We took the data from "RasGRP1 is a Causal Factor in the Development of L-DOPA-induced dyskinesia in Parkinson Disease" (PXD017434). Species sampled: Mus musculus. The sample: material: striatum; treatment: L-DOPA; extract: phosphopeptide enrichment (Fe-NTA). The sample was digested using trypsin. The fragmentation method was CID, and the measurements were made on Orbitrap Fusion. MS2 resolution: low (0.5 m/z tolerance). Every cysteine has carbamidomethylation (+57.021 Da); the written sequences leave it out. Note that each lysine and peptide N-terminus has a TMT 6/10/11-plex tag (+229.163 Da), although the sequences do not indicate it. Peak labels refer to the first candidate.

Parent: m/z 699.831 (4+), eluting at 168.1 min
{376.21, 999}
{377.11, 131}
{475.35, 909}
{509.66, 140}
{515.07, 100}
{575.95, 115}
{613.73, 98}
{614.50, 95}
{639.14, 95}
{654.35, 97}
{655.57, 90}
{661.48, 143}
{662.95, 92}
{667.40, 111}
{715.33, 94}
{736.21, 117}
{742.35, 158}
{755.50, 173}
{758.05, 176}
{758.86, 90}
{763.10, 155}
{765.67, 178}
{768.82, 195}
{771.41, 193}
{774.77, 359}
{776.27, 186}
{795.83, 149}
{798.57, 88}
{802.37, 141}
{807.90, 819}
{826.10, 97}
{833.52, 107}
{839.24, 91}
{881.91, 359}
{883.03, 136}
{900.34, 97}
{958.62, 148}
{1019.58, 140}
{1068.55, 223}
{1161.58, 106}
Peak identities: y1 (376.21) | y1+i (377.11) | y2 (475.35) | y3 (661.48) | b11(2+) (715.33) | b5 (771.41) | y4 (776.27) | b13(2+) (802.37) | b6 or y14-98(2+) (900.34) | b17-98(2+) (1019.58) | b17(2+) (1068.55) | b18(2+) (1161.58)
Rank 1: VAELEEEQSQGSSSYS(+79.97)DWVK
How sure: 0.30
Could also be: VAELEEEQSQGSSS(+79.97)YSDWVK (confidence 0.30); VAELEEEQSQGSSSY(+79.97)SDWVK (confidence 0.15); VAELEEEQS(+79.97)QGSSSYSDWVK (confidence 0.10)
The fragments leave the site open.
Observed mass: 2795.295 Da